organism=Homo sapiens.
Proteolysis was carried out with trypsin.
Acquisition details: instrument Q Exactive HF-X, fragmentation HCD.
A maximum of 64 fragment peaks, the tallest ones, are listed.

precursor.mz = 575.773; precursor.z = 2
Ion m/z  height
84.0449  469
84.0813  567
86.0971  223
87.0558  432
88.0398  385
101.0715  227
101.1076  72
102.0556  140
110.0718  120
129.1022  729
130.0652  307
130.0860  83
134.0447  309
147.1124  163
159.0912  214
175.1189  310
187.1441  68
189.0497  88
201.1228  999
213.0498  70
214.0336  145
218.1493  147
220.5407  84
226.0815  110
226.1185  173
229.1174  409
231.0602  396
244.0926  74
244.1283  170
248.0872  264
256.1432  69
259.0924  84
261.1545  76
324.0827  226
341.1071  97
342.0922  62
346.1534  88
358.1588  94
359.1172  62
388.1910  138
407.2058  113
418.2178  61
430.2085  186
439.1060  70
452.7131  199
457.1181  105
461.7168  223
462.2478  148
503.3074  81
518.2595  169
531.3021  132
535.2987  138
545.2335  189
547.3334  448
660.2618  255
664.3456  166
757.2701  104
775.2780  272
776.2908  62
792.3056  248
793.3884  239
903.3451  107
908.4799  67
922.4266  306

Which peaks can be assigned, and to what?
imm E-H2O: 84.0449
imm K-NH3: 84.0813
imm L/I: 86.0971
a1: 88.0398
imm K: 101.1076
imm E: 102.0556
y1: 175.1189
a2: 201.1228
b2: 229.1174
b3: 358.1588
y6-H2O++: 388.1910
y3: 407.2058
y7-H2O++: 452.7131
y7++: 461.7168
y8++: 518.2595
y4: 535.2987
y5: 664.3456
y6: 793.3884
y7: 922.4266

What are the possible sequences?
* DLEEEKTMR 99%
Apparently also in the isolation window: KDWDDDQND, charge 2, m/z 575.72; its peaks: y1 134.0447, b2 244.1283, y2 248.0872, b3 430.2085, b4 545.2335, b5 660.2618, b7 903.3451